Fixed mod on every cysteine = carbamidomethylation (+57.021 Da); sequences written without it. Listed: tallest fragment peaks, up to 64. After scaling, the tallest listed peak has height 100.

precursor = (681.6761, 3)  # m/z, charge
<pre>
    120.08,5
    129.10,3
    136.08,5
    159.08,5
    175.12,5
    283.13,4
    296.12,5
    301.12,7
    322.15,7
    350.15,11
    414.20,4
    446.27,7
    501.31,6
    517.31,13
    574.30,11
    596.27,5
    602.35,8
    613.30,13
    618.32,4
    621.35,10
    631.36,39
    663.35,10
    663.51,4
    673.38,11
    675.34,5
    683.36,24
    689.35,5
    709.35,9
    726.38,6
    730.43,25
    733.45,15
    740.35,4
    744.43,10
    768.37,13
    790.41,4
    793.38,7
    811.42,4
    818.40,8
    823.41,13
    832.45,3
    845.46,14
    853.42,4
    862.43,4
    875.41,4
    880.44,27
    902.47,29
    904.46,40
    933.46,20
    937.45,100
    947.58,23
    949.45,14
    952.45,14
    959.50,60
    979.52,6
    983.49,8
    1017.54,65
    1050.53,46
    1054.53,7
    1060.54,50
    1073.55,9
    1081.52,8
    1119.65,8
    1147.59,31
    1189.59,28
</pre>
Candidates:
1) DANIQALQETGGDVNAAISR: secure
Modifications: none
Formula: C83H139N27O33
Monoisotopic mass: 2042.0029 Da
Precursor mass error: +1.8 ppm
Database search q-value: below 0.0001
Protein match: Ubiquitin family protein (BN1205_064130, B6KDY1)
Organism: Toxoplasma gondii
Precursor neutral mass: 2042.006 Da
Residues the ladder does not order: D1-N3, Q5-A6, A17-S19
Peak labels: y10 = 959.50, y11 = 1060.54, y6 = 631.36, y9 = 902.47, y12 = 1189.59, y7 = 730.43, y8 = 845.46, b6 = 613.30, y5 = 517.31, b7-NH3 = 709.35, b9 = 983.49, y4 = 446.27, b3 = 301.12, b7 = 726.38, b6-NH3 = 596.27, y1 = 175.12, b4 = 414.20

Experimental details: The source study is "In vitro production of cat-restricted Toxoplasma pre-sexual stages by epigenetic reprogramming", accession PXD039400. Species in the dataset: Homo sapiens and Toxoplasma gondii RH. The study tests whether the transcription factors AP2XII-1 and AP2XI-2 repress merozoite genes in Toxoplasma tachyzoites. Human fibroblasts were infected with an RH strain in which both factors carry auxin-inducible degrons. The cells were treated with indole-3-acetic acid for 24, 32 or 48 h or mock-treated, and whole-proteome changes were measured in three biological replicates per condition. The protease here was trypsin. Data acquired on Q Exactive HF.